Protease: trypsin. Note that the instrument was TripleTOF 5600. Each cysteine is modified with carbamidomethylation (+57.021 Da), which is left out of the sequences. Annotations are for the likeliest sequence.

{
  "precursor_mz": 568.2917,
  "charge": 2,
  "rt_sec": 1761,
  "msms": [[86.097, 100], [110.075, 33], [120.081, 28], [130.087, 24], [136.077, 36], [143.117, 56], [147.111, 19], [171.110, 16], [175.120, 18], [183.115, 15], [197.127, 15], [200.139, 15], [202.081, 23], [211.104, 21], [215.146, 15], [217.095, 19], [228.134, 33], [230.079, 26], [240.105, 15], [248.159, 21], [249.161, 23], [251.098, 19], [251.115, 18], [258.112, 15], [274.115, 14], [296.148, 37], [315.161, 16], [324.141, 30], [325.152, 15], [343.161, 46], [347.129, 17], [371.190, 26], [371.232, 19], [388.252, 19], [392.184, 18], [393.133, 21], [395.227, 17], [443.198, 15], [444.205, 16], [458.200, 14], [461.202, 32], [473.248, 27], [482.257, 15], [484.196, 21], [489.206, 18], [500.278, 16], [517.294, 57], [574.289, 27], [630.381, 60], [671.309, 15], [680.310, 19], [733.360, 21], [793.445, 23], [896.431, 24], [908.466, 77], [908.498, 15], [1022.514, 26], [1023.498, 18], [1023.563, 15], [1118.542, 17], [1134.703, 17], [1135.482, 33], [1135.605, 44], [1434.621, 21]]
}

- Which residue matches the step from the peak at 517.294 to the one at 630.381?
  With a residue mass of 113.084, leucine or isoleucine (L/I) matches the gap of 113.087.

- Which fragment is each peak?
  y1+ +K = 147.11, y3+ +QL = 388.25, y4+ +E = 517.29, y5+ +L = 630.38, y6+ +Y = 793.45, y7+ +D = 908.47, y8+ +N = 1022.51, b2+ +LN = 228.13, b3+ +D = 343.16, y1-NH3+ = 130.09, y3-NH3+ = 371.23, b2-NH3+ = 211.10, b3-H2O+ = 325.15, a2+ = 200.14, a3+ = 315.16, internal-LEQ = 371.19, imm(L/I) = 86.10, imm(Y) = 136.08

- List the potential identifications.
  * LNDYLEQLK (90%)

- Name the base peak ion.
  It is imm(L/I) at m/z 86.097: the immonium ion of leucine or isoleucine.